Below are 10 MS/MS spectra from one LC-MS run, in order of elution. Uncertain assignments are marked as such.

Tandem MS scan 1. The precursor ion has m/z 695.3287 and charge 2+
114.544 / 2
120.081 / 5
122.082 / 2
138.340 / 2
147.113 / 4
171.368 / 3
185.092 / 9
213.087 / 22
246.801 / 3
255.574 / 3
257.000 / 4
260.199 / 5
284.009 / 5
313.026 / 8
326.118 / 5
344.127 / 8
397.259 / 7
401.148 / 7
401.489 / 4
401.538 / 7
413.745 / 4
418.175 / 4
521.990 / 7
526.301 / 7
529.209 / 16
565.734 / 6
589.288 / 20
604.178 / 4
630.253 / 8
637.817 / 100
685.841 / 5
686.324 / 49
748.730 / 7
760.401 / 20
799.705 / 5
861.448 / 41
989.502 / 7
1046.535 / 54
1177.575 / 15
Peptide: DPMGQTSFEHLK (0.99)
Precursor error: +2.4 ppm
Assigned peaks:
imm. F	120.081
y_1	147.113
a_2	185.092
b_2	213.087
y_2	260.199
b_3-H2O	326.118
b_3	344.127
y_3	397.259
b_4	401.148
int(MGQT)	418.175
y_4	526.301
b_5	529.209
b_10(2+)	565.734
y_10(2+)	589.288
b_6	630.253
y_11(2+)	637.817
parent-H2O(2+)	686.324
y_6	760.401
y_7	861.448
y_8	989.502
y_9	1046.535
y_10	1177.575

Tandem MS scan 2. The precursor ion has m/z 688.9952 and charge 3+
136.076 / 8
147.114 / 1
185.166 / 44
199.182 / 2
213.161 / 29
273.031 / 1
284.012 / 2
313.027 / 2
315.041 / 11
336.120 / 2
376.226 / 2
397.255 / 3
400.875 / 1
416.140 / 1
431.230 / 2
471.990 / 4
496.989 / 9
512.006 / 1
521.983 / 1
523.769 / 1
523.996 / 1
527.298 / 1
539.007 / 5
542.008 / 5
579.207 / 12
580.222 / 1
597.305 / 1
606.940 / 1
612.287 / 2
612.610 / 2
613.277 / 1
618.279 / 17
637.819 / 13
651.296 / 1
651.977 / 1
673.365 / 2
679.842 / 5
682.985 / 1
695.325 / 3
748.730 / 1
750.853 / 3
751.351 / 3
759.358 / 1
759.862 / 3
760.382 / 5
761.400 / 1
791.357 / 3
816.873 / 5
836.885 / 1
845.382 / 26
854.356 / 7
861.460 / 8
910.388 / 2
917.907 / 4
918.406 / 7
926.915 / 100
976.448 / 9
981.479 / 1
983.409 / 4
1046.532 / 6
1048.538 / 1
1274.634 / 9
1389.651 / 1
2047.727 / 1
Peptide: IVYGDQDPMGQTSFEHLK (0.99)
Precursor error: +0.7 ppm
Assigned peaks:
imm. Y	136.076
y_1	147.114
a_2	185.166
b_2	213.161
int(YGD)	336.120
b_3	376.226
y_3	397.255
int(GDQD)	416.140
y_7(2+)	431.230
y_9(2+)	523.769
y_16(3+)	618.279
y_11(2+)	637.819
y_5	673.365
parent-H2O(3+)	682.985
y_12(2+)	695.325
y_13-NH3(2+)	750.853
y_13-NH3(2+) isotope	751.351
y_13(2+)	759.358
b_7	791.357
y_14(2+)	816.873
y_15(2+)	845.382
y_7	861.460
y_16-H2O(2+)	917.907
y_16-NH3(2+)	918.406
y_16(2+)	926.915
y_17(2+)	976.448
y_9	1046.532
y_11	1274.634
y_12	1389.651

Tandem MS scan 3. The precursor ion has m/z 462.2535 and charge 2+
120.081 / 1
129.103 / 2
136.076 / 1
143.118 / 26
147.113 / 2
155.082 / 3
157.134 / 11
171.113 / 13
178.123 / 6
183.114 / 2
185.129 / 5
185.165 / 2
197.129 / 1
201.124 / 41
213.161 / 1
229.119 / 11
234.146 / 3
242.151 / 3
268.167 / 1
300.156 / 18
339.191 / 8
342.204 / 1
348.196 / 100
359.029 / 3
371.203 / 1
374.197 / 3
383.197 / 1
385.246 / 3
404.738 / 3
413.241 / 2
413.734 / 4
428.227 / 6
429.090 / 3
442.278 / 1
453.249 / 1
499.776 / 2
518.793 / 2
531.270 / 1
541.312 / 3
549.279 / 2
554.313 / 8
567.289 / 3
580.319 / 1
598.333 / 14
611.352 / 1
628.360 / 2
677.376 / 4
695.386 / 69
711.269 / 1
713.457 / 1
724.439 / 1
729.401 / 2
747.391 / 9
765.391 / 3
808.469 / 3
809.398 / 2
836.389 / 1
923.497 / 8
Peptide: DLPGLGHSK (0.99)
Precursor error: +5.6 ppm
Assigned peaks:
y_1-H2O	129.103
int(GL-CO)	143.118
y_1	147.113
int(PG)	155.082
int(GL)	171.113
a_2	201.124
b_2	229.119
y_2	234.146
int(LPG)	268.167
y_7-H2O(2+)	339.191
y_7(2+)	348.196
y_3	371.203
b_4	383.197
y_8(2+)	404.738
y_4	428.227
parent-H2O(2+)	453.249
y_5	541.312
int(PGLGHS)	549.279
y_6-H2O	580.319
y_6	598.333
y_7-H2O	677.376
y_7	695.386
y_8	808.469
parent	923.497

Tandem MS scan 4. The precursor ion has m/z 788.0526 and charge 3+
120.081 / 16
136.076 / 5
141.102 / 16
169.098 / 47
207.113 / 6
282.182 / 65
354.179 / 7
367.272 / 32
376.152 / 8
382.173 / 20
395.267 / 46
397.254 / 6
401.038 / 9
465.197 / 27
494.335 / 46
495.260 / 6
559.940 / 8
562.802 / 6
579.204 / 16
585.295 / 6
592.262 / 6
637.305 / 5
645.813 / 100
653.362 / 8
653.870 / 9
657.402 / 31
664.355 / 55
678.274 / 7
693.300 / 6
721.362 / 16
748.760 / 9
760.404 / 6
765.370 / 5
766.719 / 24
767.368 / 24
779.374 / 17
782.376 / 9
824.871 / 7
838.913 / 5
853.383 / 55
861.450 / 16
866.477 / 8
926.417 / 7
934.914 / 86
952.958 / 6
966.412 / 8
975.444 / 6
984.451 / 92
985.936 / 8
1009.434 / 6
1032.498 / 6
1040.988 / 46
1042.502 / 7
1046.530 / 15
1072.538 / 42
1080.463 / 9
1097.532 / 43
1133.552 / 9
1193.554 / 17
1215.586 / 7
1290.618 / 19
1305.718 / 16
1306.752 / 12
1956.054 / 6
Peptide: PALIVYGDQDPM(ox)GQTSFEHLK (0.99)
Precursor error: +2.1 ppm
Assigned peaks:
imm. F	120.081
imm. Y	136.076
a_2	141.102
b_2	169.098
b_3	282.182
a_4	367.272
b_4	395.267
y_3	397.254
int(TSFE)	465.197
b_5	494.335
y_8(2+)	495.260
y_11-NH3(2+)	637.305
y_11(2+)	645.813
b_6	657.402
y_6	760.404
parent-CH4SO(3+)	766.719
parent-NH3(3+)	782.376
y_14(2+)	824.871
y_15(2+)	853.383
y_7	861.450
y_16(2+)	934.914
y_17-H2O(2+)	975.444
y_17(2+)	984.451
y_18(2+)	1040.988
y_9	1046.530
b_10	1072.538
y_19(2+)	1097.532
y_11	1290.618

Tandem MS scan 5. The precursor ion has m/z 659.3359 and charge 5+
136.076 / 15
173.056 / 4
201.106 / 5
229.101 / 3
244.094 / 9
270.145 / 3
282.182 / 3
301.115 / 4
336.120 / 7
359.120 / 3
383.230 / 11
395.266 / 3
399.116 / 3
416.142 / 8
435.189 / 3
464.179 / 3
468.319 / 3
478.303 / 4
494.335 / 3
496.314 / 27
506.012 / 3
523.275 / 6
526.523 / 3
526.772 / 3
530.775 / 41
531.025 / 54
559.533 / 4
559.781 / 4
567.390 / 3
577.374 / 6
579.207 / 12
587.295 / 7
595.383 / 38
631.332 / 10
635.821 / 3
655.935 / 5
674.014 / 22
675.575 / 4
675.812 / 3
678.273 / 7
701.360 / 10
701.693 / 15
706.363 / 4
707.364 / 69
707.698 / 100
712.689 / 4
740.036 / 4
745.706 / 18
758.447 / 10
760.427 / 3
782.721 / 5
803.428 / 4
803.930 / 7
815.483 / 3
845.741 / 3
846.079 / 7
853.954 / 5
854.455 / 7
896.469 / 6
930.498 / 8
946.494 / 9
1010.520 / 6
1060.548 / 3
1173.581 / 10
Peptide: TPALIVYGDQDPMGQTSFEHLKQLPN(deam)HRV (0.50); else TPALIVYGDQDPMGQTSFEHLKQ(deam)LPNHRV (0.35)
The site of the modification is ambiguous.
Assigned peaks under the best match:
imm. Y	136.076
b_3	270.145
int(PAL)	282.182
int(GDQ)	301.115
int(YGD)	336.120
int(DQD)	359.120
b_4	383.230
int(PALI)	395.266
int(GDQD)	416.142
int(VYGD)	435.189
int(YGDQ)	464.179
a_5	468.319
b_5-H2O	478.303
int(PALIV)	494.335
b_5	496.314
a_6	567.390
b_6-H2O	577.374
b_6	595.383
y_16(3+)	631.332
parent-NH3(5+)	655.935
y_18(3+)	707.364
y_18(3+) isotope	707.698
y_19(3+)	745.706
b_7	758.447
y_13(2+)	803.428
y_13(2+) isotope	803.930
y_22(3+)	845.741
y_22(3+) isotope	846.079
y_14(2+)	853.954
y_14(2+) isotope	854.455
b_9	930.498
y_16(2+)	946.494
y_18(2+)	1060.548
b_11	1173.581

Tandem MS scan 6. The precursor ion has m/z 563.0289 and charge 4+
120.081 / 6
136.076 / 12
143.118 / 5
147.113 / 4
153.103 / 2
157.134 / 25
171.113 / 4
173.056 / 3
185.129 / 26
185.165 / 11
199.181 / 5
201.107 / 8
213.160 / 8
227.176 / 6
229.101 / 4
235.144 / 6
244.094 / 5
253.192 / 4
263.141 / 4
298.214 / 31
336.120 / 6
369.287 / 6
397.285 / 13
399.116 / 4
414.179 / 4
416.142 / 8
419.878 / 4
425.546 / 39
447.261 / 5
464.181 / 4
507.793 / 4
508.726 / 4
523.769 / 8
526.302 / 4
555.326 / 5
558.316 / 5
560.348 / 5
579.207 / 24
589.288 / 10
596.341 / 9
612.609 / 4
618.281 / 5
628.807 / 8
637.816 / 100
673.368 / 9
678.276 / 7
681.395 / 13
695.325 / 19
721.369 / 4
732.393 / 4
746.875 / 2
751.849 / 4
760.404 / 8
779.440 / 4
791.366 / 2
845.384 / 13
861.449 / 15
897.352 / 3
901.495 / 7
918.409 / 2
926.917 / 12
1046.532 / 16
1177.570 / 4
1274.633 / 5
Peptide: ALIVYGDQDPMGQTSFEHLK (0.99)
Precursor error: +1.4 ppm
Assigned peaks:
imm. F	120.081
imm. Y	136.076
y_1	147.113
a_2	157.134
int(GD)	173.056
b_2	185.129
int(IV-CO)	185.165
int(LI-CO)	199.181
int(PM-CO)	201.107
int(IV)	213.160
int(LI)	227.176
int(PM)	229.101
int(VY-CO)	235.144
int(DQ)	244.094
int(VY)	263.141
b_3	298.214
int(YGD)	336.120
a_4	369.287
b_4	397.285
int(FEH)	414.179
int(GDQD)	416.142
y_11(3+)	425.546
int(YGDQ)	464.181
y_9(2+)	523.769
y_4	526.302
b_5	560.348
y_10(2+)	589.288
y_16(3+)	618.281
y_11-H2O(2+)	628.807
y_11(2+)	637.816
y_5	673.368
y_12(2+)	695.325
b_7	732.393
y_6	760.404
y_15(2+)	845.384
y_7	861.449
y_16-NH3(2+)	918.409
y_16(2+)	926.917
y_9	1046.532
y_10	1177.570
y_11	1274.633

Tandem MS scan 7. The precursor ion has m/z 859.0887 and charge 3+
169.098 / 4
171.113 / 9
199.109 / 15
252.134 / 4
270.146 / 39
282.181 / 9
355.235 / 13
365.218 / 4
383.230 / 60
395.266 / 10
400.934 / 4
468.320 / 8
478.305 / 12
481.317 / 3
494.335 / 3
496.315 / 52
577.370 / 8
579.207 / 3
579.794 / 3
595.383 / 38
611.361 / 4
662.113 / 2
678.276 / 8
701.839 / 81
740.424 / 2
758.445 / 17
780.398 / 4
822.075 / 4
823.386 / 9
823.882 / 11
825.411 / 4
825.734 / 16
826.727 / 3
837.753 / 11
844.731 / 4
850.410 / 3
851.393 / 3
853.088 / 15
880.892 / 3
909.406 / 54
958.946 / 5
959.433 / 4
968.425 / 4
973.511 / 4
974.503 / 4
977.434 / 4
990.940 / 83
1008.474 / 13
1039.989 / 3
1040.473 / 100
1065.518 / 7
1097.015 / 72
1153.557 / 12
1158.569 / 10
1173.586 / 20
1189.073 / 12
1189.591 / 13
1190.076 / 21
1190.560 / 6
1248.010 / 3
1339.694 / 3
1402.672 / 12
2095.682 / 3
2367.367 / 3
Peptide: TPALIVYGDQDPMGQTSFEHLKQ (0.90)
Precursor error: +0.7 ppm
Assigned peaks:
int(PA)	169.098
a_2	171.113
b_2	199.109
b_3-H2O	252.134
b_3	270.146
int(PAL)	282.181
a_4	355.235
b_4-H2O	365.218
b_4	383.230
int(PALI)	395.266
a_5	468.320
b_5-H2O	478.305
int(PALIV)	494.335
b_5	496.315
b_6-H2O	577.370
b_6	595.383
y_12(2+)	701.839
b_7-H2O	740.424
b_7	758.445
y_14(2+)	823.386
y_14(2+) isotope	823.882
parent-H2O(3+)	853.088
y_15(2+)	880.892
y_16(2+)	909.406
y_17(2+)	990.940
y_18(2+)	1040.473
y_19(2+)	1097.015
y_20(2+)	1153.557
b_11	1173.586
y_21(2+)	1189.073
y_12	1402.672

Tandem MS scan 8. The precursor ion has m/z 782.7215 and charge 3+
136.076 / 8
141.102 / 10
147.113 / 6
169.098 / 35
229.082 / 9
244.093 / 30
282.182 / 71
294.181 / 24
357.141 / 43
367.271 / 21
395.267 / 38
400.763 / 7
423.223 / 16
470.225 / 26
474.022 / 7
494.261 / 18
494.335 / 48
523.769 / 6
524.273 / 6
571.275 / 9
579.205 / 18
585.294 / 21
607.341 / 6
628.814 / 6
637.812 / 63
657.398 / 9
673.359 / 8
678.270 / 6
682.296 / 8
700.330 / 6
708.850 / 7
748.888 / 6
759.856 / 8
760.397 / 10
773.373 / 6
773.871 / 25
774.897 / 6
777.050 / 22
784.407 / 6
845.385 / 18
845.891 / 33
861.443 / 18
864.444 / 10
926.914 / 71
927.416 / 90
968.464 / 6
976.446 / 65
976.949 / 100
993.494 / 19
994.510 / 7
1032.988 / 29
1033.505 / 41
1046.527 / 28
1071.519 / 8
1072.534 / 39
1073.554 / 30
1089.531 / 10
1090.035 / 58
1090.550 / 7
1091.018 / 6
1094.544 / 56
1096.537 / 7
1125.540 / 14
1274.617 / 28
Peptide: PALIVYGDQDPMGQTSFEHLK (0.99)
Precursor error: +2.8 ppm
Assigned peaks:
imm. Y	136.076
a_2	141.102
y_1	147.113
b_2	169.098
int(DQ)	244.093
b_3	282.182
a_4	367.271
b_4	395.267
b_5	494.335
y_9(2+)	523.769
y_9(2+) isotope	524.273
y_11-H2O(2+)	628.814
y_11(2+)	637.812
b_6	657.398
y_5	673.359
y_6	760.397
parent-NH3(3+)	777.050
y_15(2+)	845.385
y_15(2+) isotope	845.891
y_7	861.443
y_16(2+)	926.914
y_16(2+) isotope	927.416
y_17(2+)	976.446
y_17(2+) isotope	976.949
y_18(2+)	1032.988
y_9	1046.527
b_10	1072.534
y_19(2+)	1089.531
y_11	1274.617

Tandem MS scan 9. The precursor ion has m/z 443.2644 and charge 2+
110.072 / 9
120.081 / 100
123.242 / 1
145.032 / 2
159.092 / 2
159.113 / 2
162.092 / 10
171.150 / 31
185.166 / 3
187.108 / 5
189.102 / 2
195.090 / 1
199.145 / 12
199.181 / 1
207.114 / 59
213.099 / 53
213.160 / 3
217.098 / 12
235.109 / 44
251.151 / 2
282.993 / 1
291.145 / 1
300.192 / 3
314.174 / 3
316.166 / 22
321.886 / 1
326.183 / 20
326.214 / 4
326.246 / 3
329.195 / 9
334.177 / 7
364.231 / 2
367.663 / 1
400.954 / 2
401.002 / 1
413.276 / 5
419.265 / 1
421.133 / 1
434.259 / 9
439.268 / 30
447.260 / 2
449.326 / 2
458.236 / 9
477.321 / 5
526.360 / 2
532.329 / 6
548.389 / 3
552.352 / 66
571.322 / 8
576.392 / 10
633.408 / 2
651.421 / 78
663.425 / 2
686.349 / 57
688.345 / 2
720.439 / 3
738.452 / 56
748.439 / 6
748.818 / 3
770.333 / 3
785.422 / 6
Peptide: FSVLLLHG (0.99)
Precursor error: +2.5 ppm
Assigned peaks:
imm. H	110.072
imm. F	120.081
int(SV-CO)	159.113
int(VL-CO)	185.166
int(SV)	187.108
y_2-H2O	195.090
a_2	207.114
y_2	213.099
int(VL)	213.160
b_2-H2O	217.098
b_2	235.109
int(LH)	251.151
int(SVL)	300.192
b_3-H2O	316.166
y_3	326.183
y_6(2+)	326.214
int(VLL)	326.246
b_3	334.177
int(SVLL)	413.276
a_4	419.265
parent-H2O(2+)	434.259
y_4	439.268
b_4	447.260
int(LLLH)	477.321
y_5	552.352
y_6	651.421
y_7-H2O	720.439
y_7	738.452

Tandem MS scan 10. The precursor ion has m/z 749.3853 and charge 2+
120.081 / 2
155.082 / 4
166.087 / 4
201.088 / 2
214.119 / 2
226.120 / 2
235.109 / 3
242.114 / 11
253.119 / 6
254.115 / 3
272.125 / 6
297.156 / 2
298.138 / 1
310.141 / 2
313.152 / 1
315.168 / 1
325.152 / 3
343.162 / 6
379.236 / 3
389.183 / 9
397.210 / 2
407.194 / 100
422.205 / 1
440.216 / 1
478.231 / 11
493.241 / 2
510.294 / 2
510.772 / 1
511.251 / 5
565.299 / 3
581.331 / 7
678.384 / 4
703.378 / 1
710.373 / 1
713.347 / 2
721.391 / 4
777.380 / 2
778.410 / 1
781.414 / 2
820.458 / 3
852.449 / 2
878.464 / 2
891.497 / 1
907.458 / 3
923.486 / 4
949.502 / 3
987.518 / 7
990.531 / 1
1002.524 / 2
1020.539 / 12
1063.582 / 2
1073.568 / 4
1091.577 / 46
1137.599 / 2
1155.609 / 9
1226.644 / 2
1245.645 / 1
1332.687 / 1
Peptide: EAAAPAPIGELAPGSF (0.99)
Precursor error: +3.3 ppm
Assigned peaks:
imm. F	120.081
int(PG)	155.082
y_1	166.087
b_2	201.088
int(AAA)	214.119
int(APG)	226.120
y_2-H2O	235.109
int(PGS)	242.114
y_2	253.119
b_3-H2O	254.115
b_3	272.125
y_3	310.141
int(APGS)	313.152
a_4	315.168
b_4-H2O	325.152
b_4	343.162
int(PAPI)	379.236
y_4-H2O	389.183
int(PIGE)	397.210
y_4	407.194
b_5-H2O	422.205
b_5	440.216
y_5	478.231
b_6-H2O	493.241
int(PIGEL)	510.294
b_6	511.251
int(PAPIGE)	565.299
int(PIGELA)	581.331
b_8-H2O	703.378
b_8	721.391
y_8	777.380
b_9	778.410
b_10	907.458
y_10	987.518
b_11-H2O	1002.524
b_11	1020.539
a_12	1063.582
b_12-H2O	1073.568
b_12	1091.577
y_12-H2O	1137.599
y_12	1155.609
y_13	1226.644
b_14	1245.645
b_15	1332.687

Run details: The sample originates from Homo sapiens. Peptides were fragmented with HCD.